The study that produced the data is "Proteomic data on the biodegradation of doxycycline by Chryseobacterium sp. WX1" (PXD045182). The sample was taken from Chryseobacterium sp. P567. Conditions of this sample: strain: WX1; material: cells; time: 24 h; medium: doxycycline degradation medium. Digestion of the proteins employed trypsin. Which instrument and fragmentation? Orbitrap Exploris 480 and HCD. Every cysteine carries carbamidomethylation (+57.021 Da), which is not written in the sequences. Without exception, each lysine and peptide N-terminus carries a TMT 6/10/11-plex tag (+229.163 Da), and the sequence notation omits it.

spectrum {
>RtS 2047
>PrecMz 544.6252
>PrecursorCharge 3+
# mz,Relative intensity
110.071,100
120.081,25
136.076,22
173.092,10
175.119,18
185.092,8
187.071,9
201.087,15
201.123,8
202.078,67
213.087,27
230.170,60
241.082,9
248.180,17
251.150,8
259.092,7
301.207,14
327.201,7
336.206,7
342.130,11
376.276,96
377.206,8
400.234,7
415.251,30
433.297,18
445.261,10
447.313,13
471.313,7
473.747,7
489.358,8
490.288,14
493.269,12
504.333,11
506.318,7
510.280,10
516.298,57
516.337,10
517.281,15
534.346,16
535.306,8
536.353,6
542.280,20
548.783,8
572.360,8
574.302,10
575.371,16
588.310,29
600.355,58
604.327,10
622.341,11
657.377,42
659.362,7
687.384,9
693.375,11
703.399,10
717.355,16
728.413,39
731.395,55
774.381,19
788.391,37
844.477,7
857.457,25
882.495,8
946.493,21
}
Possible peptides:
  ALGEMIAEGEINR, probability 0.99
PTMs: only the fixed ones
Chemical formula: C66[13C]4H119N18[15N]O23S
Precursor mass error: -0.8 ppm
Explained intensity: 25%
Residues the ladder does not order: L2-G3, G9-N12
Peak annotations: 175.119 is y1 | 588.310 is y5 | 717.355 is y6 | 788.391 is y7 | 301.207 is b1 | 471.313 is b3 | 600.355 is b4 | 731.395 is b5 | 844.477 is b6 | 572.360 is a4 | 703.399 is a5 | 230.170 is whole tag